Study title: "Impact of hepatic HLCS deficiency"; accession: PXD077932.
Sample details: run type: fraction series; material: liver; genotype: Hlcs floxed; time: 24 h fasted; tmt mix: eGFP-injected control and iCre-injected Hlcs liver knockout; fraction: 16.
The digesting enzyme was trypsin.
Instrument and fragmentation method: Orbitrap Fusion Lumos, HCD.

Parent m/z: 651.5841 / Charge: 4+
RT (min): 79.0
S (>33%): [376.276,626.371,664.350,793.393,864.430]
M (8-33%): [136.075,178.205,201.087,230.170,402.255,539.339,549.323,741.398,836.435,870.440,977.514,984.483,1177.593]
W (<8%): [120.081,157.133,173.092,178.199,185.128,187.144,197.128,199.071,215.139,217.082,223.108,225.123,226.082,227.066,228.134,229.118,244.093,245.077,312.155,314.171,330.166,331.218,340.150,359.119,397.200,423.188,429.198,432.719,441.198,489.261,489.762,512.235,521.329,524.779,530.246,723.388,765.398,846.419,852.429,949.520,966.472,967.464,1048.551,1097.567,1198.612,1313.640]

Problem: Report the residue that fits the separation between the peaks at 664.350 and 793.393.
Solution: With a residue mass of 129.043, glutamate (E) matches the gap of 129.043.

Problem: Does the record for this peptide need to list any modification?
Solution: Yes, the peptide bears a TMT 6/10/11-plex tag on the N-terminus and a TMT 6/10/11-plex tag on K19.

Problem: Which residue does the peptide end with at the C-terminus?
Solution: The residue is lysine (K).

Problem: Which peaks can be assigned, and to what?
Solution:
376.276	y1+ +K[+229.1629]
539.339	y2+ +Y
626.371	y3+ +S
741.398	y4+ +D
870.440	y5+ +E
984.483	y6+ +N
1097.567	y7+ +L
1198.612	y8+ +T
1313.640	y9+ +D
331.218	b1+ +[+229.1629]-T
402.255	b2+ +A
549.323	b3+ +F
664.350	b4+ +D
793.393	b5+ +E
864.430	b6+ +A
977.514	b7+ +I
1048.551	b8+ +A
1177.593	b9+ +E
723.388	y4-H2O+
852.429	y5-H2O+
966.472	y6-H2O+
967.464	y6-NH3+
846.419	b6-H2O+
521.329	a3+
765.398	a5+
836.435	a6+
949.520	a7+
157.133	int. AI-CO
173.092	int. EA-CO
185.128	int. AI
187.144	int. TL-CO
197.128	int. TL-H2O
199.071	int. DT-H2O
201.087	int. EA
215.139	int. TL
217.082	int. DT
226.082	int. NE-H2O
227.066	int. DE-H2O
228.134	int. LN
229.118	int. LD
244.093	int. NE
245.077	int. DE
312.155	int. LDT-H2O
314.171	int. EAI
330.166	int. LDT
359.119	int. NED
429.198	int. DEAI
120.081	imm F
136.075	imm Y
230.170	whole tag

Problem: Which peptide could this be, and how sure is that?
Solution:
#1 [+229.1629]-TAFDEAIAELDTLNEDSYK[+229.1629] | 99%

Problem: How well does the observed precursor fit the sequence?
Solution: Calculated m/z 651.5837 implies an error of +0.7 ppm.

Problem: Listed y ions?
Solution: y1, y2, y3, y4, y5, y6, y7, y8 and y9.

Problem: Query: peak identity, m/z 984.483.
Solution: m/z 984.483 is y6+: the last 6 residues (NEDSYK), charge 1+.